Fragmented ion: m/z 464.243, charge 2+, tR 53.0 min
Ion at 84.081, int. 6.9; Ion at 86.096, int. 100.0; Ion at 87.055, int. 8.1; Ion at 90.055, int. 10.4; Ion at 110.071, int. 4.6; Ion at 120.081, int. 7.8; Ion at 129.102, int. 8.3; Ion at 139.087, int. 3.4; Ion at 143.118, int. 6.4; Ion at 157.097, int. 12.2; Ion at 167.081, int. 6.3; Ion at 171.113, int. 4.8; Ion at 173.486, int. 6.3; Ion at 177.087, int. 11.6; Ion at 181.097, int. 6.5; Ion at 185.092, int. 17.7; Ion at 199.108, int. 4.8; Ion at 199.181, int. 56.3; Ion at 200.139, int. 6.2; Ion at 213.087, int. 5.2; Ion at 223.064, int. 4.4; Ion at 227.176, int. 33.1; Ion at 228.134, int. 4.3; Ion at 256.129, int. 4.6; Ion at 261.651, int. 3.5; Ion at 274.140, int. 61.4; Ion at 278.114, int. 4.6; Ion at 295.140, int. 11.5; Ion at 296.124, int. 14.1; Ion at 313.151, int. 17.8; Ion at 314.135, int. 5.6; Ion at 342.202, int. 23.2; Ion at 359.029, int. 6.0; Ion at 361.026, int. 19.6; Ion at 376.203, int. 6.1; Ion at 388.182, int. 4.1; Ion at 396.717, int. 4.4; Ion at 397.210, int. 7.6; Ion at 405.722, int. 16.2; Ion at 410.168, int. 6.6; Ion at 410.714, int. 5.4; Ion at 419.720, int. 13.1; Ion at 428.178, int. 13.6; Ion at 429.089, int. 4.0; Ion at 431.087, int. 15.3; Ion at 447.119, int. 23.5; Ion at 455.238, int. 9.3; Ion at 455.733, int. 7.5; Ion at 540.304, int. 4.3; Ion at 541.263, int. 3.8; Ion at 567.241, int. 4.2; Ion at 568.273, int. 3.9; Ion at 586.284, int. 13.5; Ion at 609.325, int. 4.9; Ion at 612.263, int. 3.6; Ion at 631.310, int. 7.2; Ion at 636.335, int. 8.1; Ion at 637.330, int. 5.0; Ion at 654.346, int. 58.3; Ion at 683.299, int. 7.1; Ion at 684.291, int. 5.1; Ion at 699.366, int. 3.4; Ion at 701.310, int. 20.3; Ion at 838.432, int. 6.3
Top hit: LLDPTNPSA
Confidence: very strong, 99%
Modifications: none; Theoretical neutral mass: 926.4709 Da; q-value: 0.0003; From protein: MYND-type zinc finger-containing chromatin reader ZMYND8 (ZMYND8, Q9ULU4); Protein positions: 378-386; Organism: Homo sapiens; Precursor neutral mass: 926.471 Da; Residues whose order the peaks leave open: P4-T5
Annotated peaks: 90.055: y1; 177.087: y2; 274.140: y3; 388.182: y4; 586.284: y6; 701.310: y7; 227.176: b2; 342.202: b3; 540.304: b5; 654.346: b6; 838.432: b8; 256.129: y3-H2O; 568.273: y6-H2O; 683.299: y7-H2O; 684.291: y7-NH3; 636.335: b6-H2O; 199.181: a2; 455.238: precursor-H2O^2; 455.733: precursor-NH3^2; 157.097: int. PS-CO; 167.081: int. PS-H2O; 171.113: int. PT-CO; 181.097: int. PT-H2O; 185.092: int. PS; 199.108: int. PT; 213.087: int. DP; 295.140: int. PTN-H2O; 296.124: int. DPT-H2O; 313.151: int. PTN; 314.135: int. DPT; 428.178: int. DPTN; 86.096: imm(L/I); 87.055: imm(N)

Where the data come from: The biological material was derived from Homo sapiens. Sample conditions: run type: fraction series; strain: SK-N-MC expressing HLA-A*02:01; material: cells; health: Ewing sarcoma; treatment: interferon gamma; dose: 100 IU/mL; time: 24 h; extract: HLA class I peptides (bb7.2 immunoprecipitation); fraction: 2. Digestion protocol: none (no protease). Spectra were acquired by HCD fragmentation; the instrument was Orbitrap Fusion.